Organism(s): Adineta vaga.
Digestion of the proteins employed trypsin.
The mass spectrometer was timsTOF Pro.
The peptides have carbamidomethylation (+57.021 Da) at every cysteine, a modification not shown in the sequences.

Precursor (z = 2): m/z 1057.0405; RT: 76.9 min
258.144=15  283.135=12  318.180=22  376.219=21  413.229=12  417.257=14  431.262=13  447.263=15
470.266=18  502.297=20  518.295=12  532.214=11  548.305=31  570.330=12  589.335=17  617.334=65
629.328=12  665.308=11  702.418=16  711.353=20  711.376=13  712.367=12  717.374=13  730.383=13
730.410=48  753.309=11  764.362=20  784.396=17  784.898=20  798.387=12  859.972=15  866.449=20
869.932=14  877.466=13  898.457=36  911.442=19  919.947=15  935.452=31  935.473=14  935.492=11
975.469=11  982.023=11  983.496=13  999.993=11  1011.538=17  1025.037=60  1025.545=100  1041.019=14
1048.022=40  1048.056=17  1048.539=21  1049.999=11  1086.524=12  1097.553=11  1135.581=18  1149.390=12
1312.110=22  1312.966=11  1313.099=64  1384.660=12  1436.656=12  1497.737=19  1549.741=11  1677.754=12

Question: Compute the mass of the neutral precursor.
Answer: Neutral mass = 2 × (m/z − 1.00728) = 2112.066 Da.

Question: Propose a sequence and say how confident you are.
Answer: {"FGIVEALM(+15.99)TTVHSYTATQK": "high, 99%"}

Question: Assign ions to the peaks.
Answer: 376.22 -> y3 | 447.26 -> y4 | 548.31 -> y5 | 711.38 -> y6 | 798.39 -> y7 | 935.45 -> y8 | 1135.58 -> y10 | 784.40 -> y14 2+ | 898.46 -> y16 2+ | 983.50 -> y18 2+ | 318.18 -> b3 | 417.26 -> b4 | 617.33 -> b6 | 730.41 -> b7 | 877.47 -> b8 | 919.95 -> b17 2+ | 258.14 -> y2-NH3 | 1549.74 -> y14-H2O | 866.45 -> y16-CH4SO 2+ | 975.47 -> b18-NH3 2+ | 589.34 -> a6 | 702.42 -> a7 | 1025.04 -> p-CH4SO 2+ | 1048.02 -> p-H2O 2+ | 1048.54 -> p-NH3 2+ | 784.90 -> y14 2+ M+1 | 1025.55 -> p-CH4SO 2+ M+1

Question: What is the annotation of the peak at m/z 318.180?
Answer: The peak at m/z 318.180 belongs to b3, i.e. the first 3 residues (FGI), charge 1+.

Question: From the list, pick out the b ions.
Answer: b3, b4, b6, b7, b8 and b17.